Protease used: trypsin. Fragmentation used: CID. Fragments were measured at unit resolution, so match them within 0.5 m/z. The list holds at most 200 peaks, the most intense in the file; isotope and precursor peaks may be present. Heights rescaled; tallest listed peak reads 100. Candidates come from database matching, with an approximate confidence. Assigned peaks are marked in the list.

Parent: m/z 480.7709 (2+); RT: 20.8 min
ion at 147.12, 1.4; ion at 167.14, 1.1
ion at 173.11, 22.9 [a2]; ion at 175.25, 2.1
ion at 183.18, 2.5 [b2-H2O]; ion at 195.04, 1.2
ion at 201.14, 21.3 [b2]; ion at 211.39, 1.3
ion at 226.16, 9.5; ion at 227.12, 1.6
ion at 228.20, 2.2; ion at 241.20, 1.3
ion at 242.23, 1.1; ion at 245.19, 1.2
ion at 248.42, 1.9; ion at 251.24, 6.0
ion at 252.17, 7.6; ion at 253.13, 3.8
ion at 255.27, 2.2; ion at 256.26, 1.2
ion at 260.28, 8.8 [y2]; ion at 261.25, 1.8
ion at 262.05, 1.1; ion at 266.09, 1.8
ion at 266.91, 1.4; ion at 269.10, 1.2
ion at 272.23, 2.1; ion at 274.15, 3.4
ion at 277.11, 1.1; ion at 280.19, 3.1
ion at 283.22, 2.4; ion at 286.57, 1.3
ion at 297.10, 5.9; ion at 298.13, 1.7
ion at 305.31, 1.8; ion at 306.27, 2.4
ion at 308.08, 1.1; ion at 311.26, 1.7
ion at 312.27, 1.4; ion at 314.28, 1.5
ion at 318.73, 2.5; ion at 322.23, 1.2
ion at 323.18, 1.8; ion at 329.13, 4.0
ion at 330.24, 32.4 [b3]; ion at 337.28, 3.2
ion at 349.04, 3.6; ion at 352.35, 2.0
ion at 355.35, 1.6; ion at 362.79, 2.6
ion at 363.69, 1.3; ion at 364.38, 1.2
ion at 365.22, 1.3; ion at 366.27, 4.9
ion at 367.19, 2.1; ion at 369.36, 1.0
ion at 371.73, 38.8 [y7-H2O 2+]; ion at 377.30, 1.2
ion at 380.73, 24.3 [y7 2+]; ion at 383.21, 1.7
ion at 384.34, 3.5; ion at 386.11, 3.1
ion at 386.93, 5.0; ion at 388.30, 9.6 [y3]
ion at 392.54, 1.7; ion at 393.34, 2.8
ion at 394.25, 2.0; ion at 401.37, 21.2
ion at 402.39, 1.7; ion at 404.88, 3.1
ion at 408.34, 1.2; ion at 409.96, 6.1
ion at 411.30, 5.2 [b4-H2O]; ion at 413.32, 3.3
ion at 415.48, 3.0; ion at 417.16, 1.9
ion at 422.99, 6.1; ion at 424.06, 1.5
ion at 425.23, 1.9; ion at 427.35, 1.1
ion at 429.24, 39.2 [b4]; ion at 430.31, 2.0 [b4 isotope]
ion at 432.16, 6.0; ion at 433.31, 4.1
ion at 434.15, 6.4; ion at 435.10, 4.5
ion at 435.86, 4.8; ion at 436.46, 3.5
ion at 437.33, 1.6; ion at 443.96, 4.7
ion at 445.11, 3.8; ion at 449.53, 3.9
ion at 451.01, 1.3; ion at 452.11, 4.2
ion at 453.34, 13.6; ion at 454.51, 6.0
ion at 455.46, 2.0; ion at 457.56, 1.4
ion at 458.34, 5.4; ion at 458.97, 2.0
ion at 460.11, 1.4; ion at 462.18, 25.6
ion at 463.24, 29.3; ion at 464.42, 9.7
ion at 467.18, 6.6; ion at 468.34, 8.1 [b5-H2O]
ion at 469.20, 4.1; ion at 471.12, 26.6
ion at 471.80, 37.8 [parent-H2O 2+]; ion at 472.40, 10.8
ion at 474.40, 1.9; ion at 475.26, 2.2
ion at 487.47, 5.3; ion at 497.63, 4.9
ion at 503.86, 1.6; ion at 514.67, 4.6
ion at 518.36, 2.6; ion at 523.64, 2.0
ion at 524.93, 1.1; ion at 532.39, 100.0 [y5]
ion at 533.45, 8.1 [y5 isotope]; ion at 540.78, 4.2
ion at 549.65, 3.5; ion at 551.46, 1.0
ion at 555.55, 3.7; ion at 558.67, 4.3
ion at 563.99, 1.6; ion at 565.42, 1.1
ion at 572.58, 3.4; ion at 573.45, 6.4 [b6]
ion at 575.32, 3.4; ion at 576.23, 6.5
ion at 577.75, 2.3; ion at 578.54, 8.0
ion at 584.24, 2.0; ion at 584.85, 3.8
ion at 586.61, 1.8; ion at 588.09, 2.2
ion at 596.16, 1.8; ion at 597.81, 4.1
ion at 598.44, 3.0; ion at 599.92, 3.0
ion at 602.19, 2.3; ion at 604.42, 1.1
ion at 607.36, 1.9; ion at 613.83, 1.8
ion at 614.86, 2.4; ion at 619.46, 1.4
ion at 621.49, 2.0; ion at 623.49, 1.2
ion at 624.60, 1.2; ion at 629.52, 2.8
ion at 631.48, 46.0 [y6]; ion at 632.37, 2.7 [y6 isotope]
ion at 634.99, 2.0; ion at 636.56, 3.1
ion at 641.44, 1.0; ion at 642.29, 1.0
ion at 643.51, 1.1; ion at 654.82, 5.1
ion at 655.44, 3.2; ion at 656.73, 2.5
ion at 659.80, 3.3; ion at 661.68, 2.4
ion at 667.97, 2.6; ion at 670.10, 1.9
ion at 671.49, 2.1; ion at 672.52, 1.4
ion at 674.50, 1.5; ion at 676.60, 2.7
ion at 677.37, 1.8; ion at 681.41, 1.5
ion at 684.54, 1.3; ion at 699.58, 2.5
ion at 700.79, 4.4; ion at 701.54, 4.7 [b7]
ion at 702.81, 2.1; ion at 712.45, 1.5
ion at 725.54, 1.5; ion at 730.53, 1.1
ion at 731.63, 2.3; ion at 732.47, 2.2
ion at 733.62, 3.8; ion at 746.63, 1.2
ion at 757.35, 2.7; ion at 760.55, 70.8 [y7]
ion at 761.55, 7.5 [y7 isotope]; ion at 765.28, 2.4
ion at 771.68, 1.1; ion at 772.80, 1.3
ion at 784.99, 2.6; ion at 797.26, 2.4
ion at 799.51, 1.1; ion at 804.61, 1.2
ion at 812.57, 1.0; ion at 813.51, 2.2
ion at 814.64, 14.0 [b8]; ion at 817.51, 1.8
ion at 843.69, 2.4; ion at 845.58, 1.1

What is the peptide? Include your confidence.
SIEVGSKLQ (99%)